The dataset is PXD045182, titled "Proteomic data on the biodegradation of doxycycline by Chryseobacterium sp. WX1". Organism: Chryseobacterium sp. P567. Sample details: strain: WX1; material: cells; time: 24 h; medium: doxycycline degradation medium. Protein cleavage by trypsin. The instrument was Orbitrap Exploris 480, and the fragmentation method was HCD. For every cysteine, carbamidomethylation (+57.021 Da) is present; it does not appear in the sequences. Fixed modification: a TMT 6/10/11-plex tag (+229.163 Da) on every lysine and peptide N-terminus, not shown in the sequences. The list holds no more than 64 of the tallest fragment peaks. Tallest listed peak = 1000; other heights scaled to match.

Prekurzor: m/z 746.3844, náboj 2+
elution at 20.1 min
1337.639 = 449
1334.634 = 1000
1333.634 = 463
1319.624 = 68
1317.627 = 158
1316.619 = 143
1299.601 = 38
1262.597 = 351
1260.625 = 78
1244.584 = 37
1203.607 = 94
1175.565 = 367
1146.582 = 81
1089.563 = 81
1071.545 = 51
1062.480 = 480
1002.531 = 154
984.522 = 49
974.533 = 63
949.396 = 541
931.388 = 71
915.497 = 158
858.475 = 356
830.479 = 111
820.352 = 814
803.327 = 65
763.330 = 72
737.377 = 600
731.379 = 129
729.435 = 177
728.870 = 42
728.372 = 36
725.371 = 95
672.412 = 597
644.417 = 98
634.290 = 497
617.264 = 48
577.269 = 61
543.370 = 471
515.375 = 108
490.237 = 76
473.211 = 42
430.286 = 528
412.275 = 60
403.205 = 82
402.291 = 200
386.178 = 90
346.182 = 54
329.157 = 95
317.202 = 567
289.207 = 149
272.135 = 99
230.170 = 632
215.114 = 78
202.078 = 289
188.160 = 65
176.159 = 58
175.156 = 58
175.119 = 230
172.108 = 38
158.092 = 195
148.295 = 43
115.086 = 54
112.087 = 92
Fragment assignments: 820.35 -> y10 | 230.17 -> intact tag | 737.38 -> parent-H2O^2+ | 672.41 -> b4 | 317.20 -> b1 | 949.40 -> y11 | 430.29 -> b2 | 634.29 -> y8 | 1062.48 -> y12 | 543.37 -> b3 | 1175.57 -> y13 | 858.48 -> b6 | 175.12 -> y1 | 402.29 -> a2 | 158.09 -> y1-NH3 | 729.44 -> b5 | 915.50 -> b7 | 1002.53 -> b8 | 289.21 -> a1 | 830.48 -> a6 | 515.38 -> a3 | 272.14 -> y3-NH3 | 644.42 -> a4 | 329.16 -> y4-NH3 | 1203.61 -> b11 | 112.09 -> immonium R-NH3 | 386.18 -> y5-NH3 | 403.21 -> y5 | 1089.56 -> b9 | 1146.58 -> b10 | 215.11 -> y2-NH3 | 1260.63 -> b12 | 490.24 -> y6 | 763.33 -> y9 | 931.39 -> y11-H2O | 803.33 -> y10-NH3 | 974.53 -> a8 | 577.27 -> y7 | 412.28 -> b2-H2O | 346.18 -> y4 | 1071.55 -> b9-H2O | 984.52 -> b8-H2O | 617.26 -> y8-NH3 | 473.21 -> y6-NH3
Putative peptide: SLLEGEGSSGGGGR
Assignment confidence: 0.99
Mods: only the fixed ones
Formula: C57[13C]4H103N18[15N]O24
Calculated mass: 1490.7528 Da
Mass error: +1.0 ppm
Matched intensity: 73%
Bond coverage: 13 of 13
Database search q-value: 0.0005
From protein: Keratin, type I cytoskeletal 10 (KRT10, P13645)
Position in protein: 451-464
Measured neutral mass: 1490.754 Da